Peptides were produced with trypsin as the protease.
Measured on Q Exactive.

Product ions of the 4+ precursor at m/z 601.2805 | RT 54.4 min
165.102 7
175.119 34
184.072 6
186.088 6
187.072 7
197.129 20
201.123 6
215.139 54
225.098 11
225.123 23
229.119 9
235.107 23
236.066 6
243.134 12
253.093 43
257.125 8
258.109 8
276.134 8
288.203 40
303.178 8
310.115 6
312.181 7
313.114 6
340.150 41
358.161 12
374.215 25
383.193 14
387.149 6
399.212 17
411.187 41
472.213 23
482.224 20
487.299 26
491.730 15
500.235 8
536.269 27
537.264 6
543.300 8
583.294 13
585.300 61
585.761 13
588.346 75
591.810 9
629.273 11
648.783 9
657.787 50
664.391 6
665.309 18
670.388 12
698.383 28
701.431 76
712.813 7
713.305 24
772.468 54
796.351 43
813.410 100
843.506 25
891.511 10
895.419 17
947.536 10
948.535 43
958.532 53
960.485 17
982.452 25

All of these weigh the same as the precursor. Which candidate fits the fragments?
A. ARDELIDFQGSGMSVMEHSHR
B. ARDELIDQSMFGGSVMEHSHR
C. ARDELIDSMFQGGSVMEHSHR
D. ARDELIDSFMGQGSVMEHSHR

A, sequence ARDELIDFQGSGMSVMEHSHR.

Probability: 99%
Fragment annotation:
- 175.119: y1
- 312.181: y2
- 399.212: y3
- 472.213: b4
- 491.730: y8++
- 536.269: y4
- 585.300: b5
- 585.761: y10++
- 629.273: y11++
- 648.783: y12-H2O++
- 657.787: y12++
- 665.309: y5
- 670.388: a6
- 698.383: b6
- 712.813: y13-H2O++
- 713.305: y13-NH3++
- 796.351: y6
- 813.410: b7
- 895.419: y7
- 960.485: b8
- 982.452: y8
Likely interfering peptide: ELDAALTLAQR [z=2] - b2 243.134, y2 303.178, b3 358.161, y3 374.215, y4 487.299, b5 500.235, y5 588.346, y6 701.431, y7 772.468, y8 843.506, y9 958.532